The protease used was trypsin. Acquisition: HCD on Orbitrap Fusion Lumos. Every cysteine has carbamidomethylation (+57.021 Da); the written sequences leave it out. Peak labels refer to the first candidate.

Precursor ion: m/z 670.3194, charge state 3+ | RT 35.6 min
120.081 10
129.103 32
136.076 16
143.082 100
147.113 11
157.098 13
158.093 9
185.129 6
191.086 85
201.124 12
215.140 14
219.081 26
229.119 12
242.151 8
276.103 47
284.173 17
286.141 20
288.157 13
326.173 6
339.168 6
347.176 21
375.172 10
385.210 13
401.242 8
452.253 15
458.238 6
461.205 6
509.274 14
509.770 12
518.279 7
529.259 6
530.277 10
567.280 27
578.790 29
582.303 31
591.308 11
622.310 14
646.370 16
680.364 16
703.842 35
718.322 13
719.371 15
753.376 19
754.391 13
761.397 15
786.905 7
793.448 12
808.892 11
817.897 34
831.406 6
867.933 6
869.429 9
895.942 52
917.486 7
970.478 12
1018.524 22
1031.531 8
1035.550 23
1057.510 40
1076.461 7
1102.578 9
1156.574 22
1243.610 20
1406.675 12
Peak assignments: y1 +K (147.113) | y2 +H (284.173) | y7 (869.429) | y8 +T (970.478) | y9 +S (1057.510) | y9++ (529.259) | y10 +V (1156.574) | y10++ (578.790) | y11 +S (1243.610) | y11++ (622.310) | y12 +Y (1406.675) | y12++ (703.842) | y13++ +V (753.376) | y14++ +E (817.897) | y16++ +GV (895.942) | b2 +SM (219.081) | b3 +G (276.103) | b4 +V (375.172) | y1-H2O (129.103) | y14-H2O++ (808.892) | a2 (191.086) | a4 (347.176) | internal-GV (157.098) | internal-VE-CO (201.124) | internal-VE (229.119) | internal-GVE (286.141) | internal-VST (288.157) | internal-GVEV (385.210) | F immonium (120.081) | Y immonium (136.076)
Assignment: SMGVEVYSVSTDSHFVHK
Assignment confidence: 99%
Modified residues: none
Elemental formula: C88H133N23O29S
Error: +0.2 ppm
Matched intensity: 58%
Residues whose order the peaks leave open: S1-M2, D12-V16